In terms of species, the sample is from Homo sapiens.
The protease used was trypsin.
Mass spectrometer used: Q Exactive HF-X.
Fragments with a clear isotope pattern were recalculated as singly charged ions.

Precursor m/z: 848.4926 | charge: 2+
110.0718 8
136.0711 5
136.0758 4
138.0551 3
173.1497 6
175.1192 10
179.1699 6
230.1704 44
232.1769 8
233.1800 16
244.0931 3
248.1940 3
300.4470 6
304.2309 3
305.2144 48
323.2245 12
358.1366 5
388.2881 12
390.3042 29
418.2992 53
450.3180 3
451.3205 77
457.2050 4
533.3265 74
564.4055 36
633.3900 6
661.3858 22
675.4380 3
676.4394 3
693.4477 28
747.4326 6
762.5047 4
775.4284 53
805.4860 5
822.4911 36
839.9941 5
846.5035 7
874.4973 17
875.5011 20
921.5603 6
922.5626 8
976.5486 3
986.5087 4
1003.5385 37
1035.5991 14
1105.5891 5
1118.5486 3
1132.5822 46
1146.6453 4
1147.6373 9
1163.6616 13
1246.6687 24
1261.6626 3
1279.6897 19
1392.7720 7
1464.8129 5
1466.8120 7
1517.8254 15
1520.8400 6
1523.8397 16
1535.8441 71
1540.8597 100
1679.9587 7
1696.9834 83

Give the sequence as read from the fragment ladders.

Precursor (2+) at m/z 848.4926: neutral mass 1694.971 Da.

The y ladder begins at 19.018 (water plus a proton) and is read from the C-terminus:
y1 451.3205: +432.3027 = K(+304.21)
y2 564.4055: +113.0850 = L/I
y3 693.4477: +129.0422 = E
y4 822.4911: +129.0434 = E
y5 921.5603: +99.0692 = V
y6 1035.5991: +114.0388 = N
y7 1163.6616: +128.0625 = Q
The whole peptide (MH+) lies 532.32 above the last y ion, matching a gap, perhaps D + L/I, or E + V, or M + P, after taking off the terminal +304.21

b series | from N-terminus | start H+ (1.007):
b1 418.2992: +417.2919 = L/I with the terminal +304.21
b2 533.3265: +115.0273 = D
b3 661.3858: +128.0593 = Q
b4 775.4284: +114.0426 = N
b5 874.4973: +99.0689 = V
b6 1003.5385: +129.0412 = E
b7 1132.5822: +129.0437 = E
End of the b ladder to MH+ - H2O: 545.39 = a gap, perhaps K(+304.21) + L/I

(+304.21)-IDQNVEELK(+304.21) is the matched peptide, and its calculated mass is 1694.970 Da. The steps do not tell L from I, so the letters chosen there are not shown by the ladders.

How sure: confident, 99%
Peaks accounted for: 244.0931 = DQ internal, 305.2144 = cleaved tag, 358.1366 = DQN internal, 390.3042 = a1, 418.2992 = b1, 451.3205 = y1, 457.2050 = DQNV internal, 533.3265 = b2, 564.4055 = y2, 633.3900 = a3, 661.3858 = b3, 675.4380 = y3-H2O, 693.4477 = y3, 747.4326 = a4, 775.4284 = b4, 822.4911 = y4, 846.5035 = a5, 874.4973 = b5, 921.5603 = y5, 986.5087 = b6-NH3, 1003.5385 = b6, 1035.5991 = y6, 1132.5822 = b7, 1146.6453 = y7-NH3, 1163.6616 = y7, 1261.6626 = y8-NH3